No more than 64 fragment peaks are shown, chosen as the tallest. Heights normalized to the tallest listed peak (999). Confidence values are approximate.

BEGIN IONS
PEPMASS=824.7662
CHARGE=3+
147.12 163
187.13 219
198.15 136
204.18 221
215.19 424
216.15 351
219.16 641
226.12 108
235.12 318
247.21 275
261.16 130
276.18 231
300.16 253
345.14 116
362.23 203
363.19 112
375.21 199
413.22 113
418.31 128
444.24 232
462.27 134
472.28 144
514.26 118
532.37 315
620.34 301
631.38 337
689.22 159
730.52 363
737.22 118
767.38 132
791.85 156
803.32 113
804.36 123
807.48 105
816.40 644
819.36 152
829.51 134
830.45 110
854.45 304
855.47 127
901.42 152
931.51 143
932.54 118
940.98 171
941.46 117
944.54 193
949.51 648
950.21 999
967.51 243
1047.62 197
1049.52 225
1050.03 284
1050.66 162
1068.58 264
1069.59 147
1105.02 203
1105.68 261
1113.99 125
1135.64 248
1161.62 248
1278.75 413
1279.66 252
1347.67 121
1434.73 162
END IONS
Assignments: 147.12: y1; 219.16: a2; 247.21: b2; 261.16: y2; 362.23: y3; 375.21: b3; 444.24: b4-H2O; 462.27: b4; 472.28: y4-H2O; 767.38: y6; 791.85: y20+++; 854.45: y7; 855.47: y7 M+1; 901.42: y15++ or b16-H2O++; 949.51: y16++; 967.51: y8; 1050.03: y18++; 1068.58: y9; 1069.59: y9 M+1; 1113.99: y19++; 1278.75: y11; 1279.66: y11 M+1
Proposed peptide: VFQSLPHE(+14.02)NKPLTLSNYQTNK
Probability: 70%
Alternatives: VFQSLPHENK(+14.02)PLTLSNYQTNK (15%)
Measured neutral mass: 2471.277 Da

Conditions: Sample from Homo sapiens. Sample conditions: material: cervical cytology cells (ThinPrep liquid-based sample); method: Orbitrap Fusion Lumos, DDA. Proteolytic enzyme: trypsin. Low-resolution MS/MS; allow 0.5 m/z on fragment masses.